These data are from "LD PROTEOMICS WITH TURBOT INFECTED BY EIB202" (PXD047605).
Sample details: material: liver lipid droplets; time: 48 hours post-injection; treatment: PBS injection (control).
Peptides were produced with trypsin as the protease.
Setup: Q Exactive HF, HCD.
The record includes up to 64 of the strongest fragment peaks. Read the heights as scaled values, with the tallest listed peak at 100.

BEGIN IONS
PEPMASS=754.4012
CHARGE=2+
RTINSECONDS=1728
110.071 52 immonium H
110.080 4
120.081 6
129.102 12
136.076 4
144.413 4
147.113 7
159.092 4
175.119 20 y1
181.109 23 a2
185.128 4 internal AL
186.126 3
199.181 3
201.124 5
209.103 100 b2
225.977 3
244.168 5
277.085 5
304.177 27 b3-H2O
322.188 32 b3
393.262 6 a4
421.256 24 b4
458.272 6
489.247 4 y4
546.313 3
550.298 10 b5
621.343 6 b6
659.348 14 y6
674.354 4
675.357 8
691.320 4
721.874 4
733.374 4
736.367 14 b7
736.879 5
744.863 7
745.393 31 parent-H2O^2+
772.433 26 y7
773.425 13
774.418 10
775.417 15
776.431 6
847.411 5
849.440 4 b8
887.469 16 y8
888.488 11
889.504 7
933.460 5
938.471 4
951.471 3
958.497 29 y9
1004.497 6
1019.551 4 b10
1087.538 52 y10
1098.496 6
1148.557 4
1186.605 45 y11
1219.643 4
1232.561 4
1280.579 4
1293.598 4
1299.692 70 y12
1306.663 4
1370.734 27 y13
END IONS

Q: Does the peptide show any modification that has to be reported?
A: Negative.

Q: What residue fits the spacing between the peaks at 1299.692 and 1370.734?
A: The separation is 71.042, consistent with alanine (A) at residue mass 71.037.

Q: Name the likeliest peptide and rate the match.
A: HALVEADIGIQADR - strong, 90%

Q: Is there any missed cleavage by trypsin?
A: Missed sites: 0.

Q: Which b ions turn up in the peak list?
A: b2, b3, b4, b5, b6, b7, b8 and b10.

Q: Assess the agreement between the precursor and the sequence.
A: Since the calculated m/z is 754.3968, the error works out to +5.8 ppm.